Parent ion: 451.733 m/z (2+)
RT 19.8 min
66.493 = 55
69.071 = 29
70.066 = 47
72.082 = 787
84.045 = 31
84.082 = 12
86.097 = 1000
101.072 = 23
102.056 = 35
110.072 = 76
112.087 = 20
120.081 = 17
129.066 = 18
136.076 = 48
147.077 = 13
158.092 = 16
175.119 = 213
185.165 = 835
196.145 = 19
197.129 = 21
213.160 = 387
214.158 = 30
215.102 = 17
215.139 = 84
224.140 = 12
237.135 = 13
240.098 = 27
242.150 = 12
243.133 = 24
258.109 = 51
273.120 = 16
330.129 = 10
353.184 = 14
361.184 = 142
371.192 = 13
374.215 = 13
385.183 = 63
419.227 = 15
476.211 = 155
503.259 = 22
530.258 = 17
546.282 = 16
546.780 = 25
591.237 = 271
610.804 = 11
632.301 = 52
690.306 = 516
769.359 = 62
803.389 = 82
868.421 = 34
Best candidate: VLVDDADR
Probability: 0.99
Runners-up: -
Modified residues: none
Elemental formula: C37H63N11O15
Calculated mass: 901.4505 Da
Backbone bonds with an ion: 6 of 7
Precursor neutral mass: 901.451 Da
Order not fixed by the main ion series: A6-D7
Peak identities:
| m/z | ion |
|---|---|
| 72.08 | immonium V |
| 86.10 | immonium L/I |
| 112.09 | immonium R-NH3 |
| 158.09 | y1-NH3 |
| 175.12 | y1 |
| 185.17 | a2 |
| 213.16 | b2 |
| 215.10 | internal VD |
| 273.12 | y2-NH3 |
| 330.13 | internal VDD |
| 361.18 | y3 |
| 476.21 | y4 |
| 591.24 | y5 |
| 690.31 | y6 |
| 803.39 | y7 |
Likely also present: IEQIVHEEQAR, 3+, precursor 451.24. Ions: b2 243.13, b3 371.19, y3 374.22, y4 503.26, y5 632.30, y6 769.36

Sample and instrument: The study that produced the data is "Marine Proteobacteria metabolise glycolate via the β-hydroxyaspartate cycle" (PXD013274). The sample was sourced from Paracoccus denitrificans PD1222. Conditions of this sample: strain: PD1222; material: cells; time: mid-exponential phase; extract: SDS lysate, tryptic peptides (SP3). Proteolytic enzyme: trypsin. Mass spectrometer: Q Exactive.